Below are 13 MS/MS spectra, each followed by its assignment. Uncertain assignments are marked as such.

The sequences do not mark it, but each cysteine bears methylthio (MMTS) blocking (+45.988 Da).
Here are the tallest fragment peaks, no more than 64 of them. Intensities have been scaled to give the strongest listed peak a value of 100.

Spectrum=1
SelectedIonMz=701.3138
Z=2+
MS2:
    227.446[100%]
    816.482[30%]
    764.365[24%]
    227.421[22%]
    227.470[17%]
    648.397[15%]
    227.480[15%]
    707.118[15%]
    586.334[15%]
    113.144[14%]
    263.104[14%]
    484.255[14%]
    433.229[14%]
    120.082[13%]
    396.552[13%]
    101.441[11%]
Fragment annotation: 764.365 -> y6, 263.104 -> b2 +FD, 120.082 -> imm(F)
What it could be: {"FDLCLTEQQMK": "60%"}

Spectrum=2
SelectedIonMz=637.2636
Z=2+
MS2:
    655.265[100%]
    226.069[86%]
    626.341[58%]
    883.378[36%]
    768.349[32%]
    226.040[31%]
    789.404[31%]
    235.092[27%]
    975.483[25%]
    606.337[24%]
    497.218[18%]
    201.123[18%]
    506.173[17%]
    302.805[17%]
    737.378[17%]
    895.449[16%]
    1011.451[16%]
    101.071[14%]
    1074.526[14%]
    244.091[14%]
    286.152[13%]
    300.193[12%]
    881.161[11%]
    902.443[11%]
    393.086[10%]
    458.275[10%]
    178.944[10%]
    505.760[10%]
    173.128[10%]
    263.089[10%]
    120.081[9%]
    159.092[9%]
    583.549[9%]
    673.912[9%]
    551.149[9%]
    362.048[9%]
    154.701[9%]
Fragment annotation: 655.265 -> y5, 768.349 -> y6 +L, 883.378 -> y7 +D, 1011.451 -> y8 +Q, 263.089 -> b2 +LC, 506.173 -> b4 +QD, 497.218 -> y8-H2O++, 235.092 -> a2, 393.086 -> int CQD, 101.071 -> imm(Q), 120.081 -> imm(F)
What it could be: {"LCQDLPCFSR": "90%"}

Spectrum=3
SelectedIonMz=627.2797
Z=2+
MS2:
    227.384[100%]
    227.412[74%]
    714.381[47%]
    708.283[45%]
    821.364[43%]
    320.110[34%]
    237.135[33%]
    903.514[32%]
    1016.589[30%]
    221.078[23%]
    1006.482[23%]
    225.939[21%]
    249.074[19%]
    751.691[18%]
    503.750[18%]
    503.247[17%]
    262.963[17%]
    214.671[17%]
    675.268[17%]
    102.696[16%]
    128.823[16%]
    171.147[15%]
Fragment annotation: 708.283 -> y6, 821.364 -> y7 +L, 503.247 -> y9++ +AL, 249.074 -> b2 +VC, 320.110 -> b3 +A, 221.078 -> a2, 503.750 -> y9++ M+1
What it could be: {"VCALLSCTSHK": "90%"}

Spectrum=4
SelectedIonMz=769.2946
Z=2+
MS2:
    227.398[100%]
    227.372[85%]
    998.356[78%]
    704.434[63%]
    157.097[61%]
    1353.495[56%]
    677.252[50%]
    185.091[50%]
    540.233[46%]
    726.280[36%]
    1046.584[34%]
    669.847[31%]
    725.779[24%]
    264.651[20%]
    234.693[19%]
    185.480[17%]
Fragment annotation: 998.356 -> y8, 1353.495 -> y11 +PEE, 677.252 -> y11++, 725.779 -> y12++ +P, 185.091 -> b2 +SP, 540.233 -> b5 +PEE, 157.097 -> a2, 726.280 -> y12++ M+1
What it could be: {"SPPEEPPDFCCPK": "90%"}

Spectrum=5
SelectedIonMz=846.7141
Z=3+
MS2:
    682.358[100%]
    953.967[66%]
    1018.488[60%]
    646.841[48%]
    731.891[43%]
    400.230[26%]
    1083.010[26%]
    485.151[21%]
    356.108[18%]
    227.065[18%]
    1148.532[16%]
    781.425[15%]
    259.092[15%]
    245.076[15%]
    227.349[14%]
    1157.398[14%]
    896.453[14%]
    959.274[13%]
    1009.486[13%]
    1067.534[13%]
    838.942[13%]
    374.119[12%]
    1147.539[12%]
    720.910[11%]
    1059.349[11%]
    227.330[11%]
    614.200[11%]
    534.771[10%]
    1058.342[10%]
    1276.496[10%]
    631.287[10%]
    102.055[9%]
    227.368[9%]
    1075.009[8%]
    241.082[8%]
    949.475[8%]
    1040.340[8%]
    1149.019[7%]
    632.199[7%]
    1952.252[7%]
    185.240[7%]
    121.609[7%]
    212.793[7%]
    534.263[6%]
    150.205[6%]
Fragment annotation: 631.287 -> y5, 1067.534 -> y9, 534.263 -> y9++, 646.841 -> y11++ +PK, 682.358 -> y12++ +A, 731.891 -> y13++ +V, 781.425 -> y14++ +V, 838.942 -> y15++ +D, 896.453 -> y16++ +D, 953.967 -> y17++ +D, 1018.488 -> y18++ +E, 1083.010 -> y19++ +E, 1147.539 -> y20++ +E, 245.076 -> b2 +ED, 374.119 -> b3 +E, 632.199 -> b5 +EE, 1009.486 -> y18-H2O++, 227.065 -> b2-H2O, 356.108 -> b3-H2O, 485.151 -> b4-H2O, 614.200 -> b5-H2O, 959.274 -> b8-H2O, 1058.342 -> b9-H2O, 1157.398 -> b10-H2O, 102.055 -> a1, 241.082 -> int EE-H2O, 259.092 -> int EE, 1059.349 -> b9-H2O M+1
What it could be: {"EDEEEDDDVVAPKPPIEPEEEK": "99%"}

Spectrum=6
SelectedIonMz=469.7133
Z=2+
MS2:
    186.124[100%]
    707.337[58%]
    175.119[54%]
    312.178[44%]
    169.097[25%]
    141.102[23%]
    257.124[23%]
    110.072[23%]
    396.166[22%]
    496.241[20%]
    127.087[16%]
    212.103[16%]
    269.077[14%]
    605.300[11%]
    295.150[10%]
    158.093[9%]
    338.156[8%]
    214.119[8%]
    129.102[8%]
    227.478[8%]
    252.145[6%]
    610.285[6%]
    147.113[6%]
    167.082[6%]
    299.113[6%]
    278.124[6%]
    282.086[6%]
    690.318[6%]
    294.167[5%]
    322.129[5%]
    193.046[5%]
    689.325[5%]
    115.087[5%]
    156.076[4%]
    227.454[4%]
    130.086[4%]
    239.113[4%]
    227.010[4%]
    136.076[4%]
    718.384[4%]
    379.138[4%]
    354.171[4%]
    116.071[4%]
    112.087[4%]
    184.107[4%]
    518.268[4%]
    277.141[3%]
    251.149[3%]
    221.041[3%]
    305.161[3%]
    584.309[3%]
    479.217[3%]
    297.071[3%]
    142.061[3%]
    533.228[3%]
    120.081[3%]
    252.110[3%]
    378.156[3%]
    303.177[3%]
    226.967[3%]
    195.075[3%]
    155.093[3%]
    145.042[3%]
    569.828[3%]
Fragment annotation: 175.119 -> y1 +R, 303.177 -> y2 +Q, 518.268 -> y5 +GGT, 605.300 -> y6 +S, 718.384 -> y7 +L, 221.041 -> b2 +AC, 158.093 -> y1-NH3, 193.046 -> a2, 112.087 -> imm(R-NH3)
What it could be: {"ACLSGGTQR": "90%"}

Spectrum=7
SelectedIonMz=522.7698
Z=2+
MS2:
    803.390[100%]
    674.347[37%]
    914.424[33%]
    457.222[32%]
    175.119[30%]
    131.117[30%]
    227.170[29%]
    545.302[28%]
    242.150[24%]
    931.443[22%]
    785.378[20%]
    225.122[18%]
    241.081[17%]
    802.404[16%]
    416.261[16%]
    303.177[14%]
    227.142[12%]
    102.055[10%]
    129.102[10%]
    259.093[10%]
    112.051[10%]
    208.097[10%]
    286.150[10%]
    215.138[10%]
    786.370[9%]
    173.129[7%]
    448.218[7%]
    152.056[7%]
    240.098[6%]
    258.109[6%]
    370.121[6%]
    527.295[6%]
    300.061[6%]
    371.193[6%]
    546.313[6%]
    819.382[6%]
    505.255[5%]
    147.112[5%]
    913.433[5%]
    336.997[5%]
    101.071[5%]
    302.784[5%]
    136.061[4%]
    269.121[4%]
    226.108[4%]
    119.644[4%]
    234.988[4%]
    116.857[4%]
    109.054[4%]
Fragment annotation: 175.119 -> y1 +R, 303.177 -> y2 +Q, 416.261 -> y3 +L, 545.302 -> y4 +E, 674.347 -> y5 +E, 803.390 -> y6 +E, 931.443 -> y7 +Q, 242.150 -> b2 +IQ, 371.193 -> b3 +E, 286.150 -> y2-NH3, 527.295 -> y4-H2O, 785.378 -> y6-H2O, 786.370 -> y6-NH3, 913.433 -> y7-H2O, 914.424 -> y7-NH3, 457.222 -> y7-H2O++, 225.122 -> b2-NH3, 240.098 -> int QE-H2O, 241.081 -> int EE-H2O, 258.109 -> int QE, 259.093 -> int EE, 101.071 -> imm(Q), 102.055 -> imm(E)
What it could be: {"IQEEELQR": "99%"}

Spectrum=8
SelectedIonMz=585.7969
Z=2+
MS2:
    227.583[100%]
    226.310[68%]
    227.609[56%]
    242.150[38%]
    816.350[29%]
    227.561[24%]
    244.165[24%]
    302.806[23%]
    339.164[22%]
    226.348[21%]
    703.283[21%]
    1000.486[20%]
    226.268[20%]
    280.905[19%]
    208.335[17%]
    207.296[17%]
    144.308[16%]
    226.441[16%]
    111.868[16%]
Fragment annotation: 703.283 -> y5, 816.350 -> y6 +L, 1000.486 -> y8 +AI, 242.150 -> b3 +AVA
What it could be: {"AVAILCNHQR": "90%"}

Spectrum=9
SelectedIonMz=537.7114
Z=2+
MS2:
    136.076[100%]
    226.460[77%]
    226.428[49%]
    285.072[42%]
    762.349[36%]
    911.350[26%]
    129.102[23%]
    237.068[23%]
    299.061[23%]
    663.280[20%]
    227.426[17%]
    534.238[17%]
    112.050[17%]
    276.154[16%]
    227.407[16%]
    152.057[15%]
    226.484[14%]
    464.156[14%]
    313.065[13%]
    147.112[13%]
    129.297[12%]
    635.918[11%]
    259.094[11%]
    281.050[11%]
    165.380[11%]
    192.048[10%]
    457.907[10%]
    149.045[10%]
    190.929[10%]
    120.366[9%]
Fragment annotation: 147.112 -> y1 +K, 276.154 -> y2 +E, 534.238 -> y4 +EE, 663.280 -> y5 +E, 762.349 -> y6 +V, 911.350 -> y7 +C, 313.065 -> b2 +YC, 129.102 -> y1-H2O, 285.072 -> a2, 136.076 -> imm(Y)
What it could be: {"YCVEEEEK": "99%"}

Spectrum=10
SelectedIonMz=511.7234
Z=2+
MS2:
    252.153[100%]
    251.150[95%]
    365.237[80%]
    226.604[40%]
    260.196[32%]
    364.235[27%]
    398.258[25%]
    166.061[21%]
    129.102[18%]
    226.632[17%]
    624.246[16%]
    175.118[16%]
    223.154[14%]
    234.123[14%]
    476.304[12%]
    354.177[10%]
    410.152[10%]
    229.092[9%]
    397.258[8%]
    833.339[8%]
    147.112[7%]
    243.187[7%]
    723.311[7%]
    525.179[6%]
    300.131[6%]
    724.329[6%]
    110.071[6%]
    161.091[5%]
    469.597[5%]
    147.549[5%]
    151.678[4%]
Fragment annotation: 147.112 -> y1 +K, 410.152 -> y4 +GCG, 525.179 -> y5 +D, 624.246 -> y6 +V, 723.311 -> y7 +V, 229.092 -> b3 +GGN, 300.131 -> b4 +A, 129.102 -> y1-H2O
What it could be: {"GGNAVVDGCGK": "90%"}

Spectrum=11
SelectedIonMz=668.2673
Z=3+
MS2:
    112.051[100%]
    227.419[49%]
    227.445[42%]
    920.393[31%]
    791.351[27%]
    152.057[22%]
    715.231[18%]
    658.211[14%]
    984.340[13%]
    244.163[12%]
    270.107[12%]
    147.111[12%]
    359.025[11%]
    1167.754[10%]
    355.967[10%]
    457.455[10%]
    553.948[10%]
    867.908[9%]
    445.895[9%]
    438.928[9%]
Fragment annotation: 147.111 -> y1 +K, 791.351 -> y8, 920.393 -> y9 +E, 658.211 -> b6, 715.231 -> b7 +G, 984.340 -> b10 +PDG, 270.107 -> int GPD
What it could be: {"HADNCAGPDGVEGENGGETK": "90%"}

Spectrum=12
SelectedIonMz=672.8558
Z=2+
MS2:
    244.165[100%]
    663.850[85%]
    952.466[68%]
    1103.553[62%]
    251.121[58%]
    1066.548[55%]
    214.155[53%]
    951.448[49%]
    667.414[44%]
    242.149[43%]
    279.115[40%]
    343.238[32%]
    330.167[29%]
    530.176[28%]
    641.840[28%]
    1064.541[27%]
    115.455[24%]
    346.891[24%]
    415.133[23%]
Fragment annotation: 244.165 -> y2 +PK, 343.238 -> y3 +V, 667.414 -> y6 +PNI, 1103.553 -> y10, 242.149 -> b2 +QL, 214.155 -> a2, 663.850 -> prec-H2O++
What it could be: {"QLSSCLPNIVPK": "90%"}

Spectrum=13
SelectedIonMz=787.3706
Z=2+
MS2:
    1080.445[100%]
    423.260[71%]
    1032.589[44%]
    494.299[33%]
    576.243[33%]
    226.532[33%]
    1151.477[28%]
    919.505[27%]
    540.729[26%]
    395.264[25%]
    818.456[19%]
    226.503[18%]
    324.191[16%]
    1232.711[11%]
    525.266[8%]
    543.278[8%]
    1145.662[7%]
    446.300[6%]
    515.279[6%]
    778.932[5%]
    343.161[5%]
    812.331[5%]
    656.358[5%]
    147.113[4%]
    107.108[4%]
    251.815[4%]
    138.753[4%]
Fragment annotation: 147.113 -> y1 +K, 812.331 -> y8, 1080.445 -> y11 +PGN, 540.729 -> y11++, 1151.477 -> y12 +A, 576.243 -> y12++, 324.191 -> b3 +[Gln->pyro-Glu]-QVL, 423.260 -> b4 +V, 494.299 -> b5 +A, 395.264 -> a4
What it could be: {"[Gln->pyro-Glu]-QVLVAPGNAGTACSEK": "90%"}

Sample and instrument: Source organism: Homo sapiens. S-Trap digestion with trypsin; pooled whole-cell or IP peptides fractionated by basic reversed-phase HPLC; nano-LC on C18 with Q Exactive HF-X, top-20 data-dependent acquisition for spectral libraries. Sample conditions: strain: HEK293T; material: whole-cell lysate; extract: none (whole-cell digest); pool: Control-PEROXO and HA-PEROXO cells combined, high pH fractionated. Enzyme: trypsin. The instrument in this experiment was Q Exactive HF-X.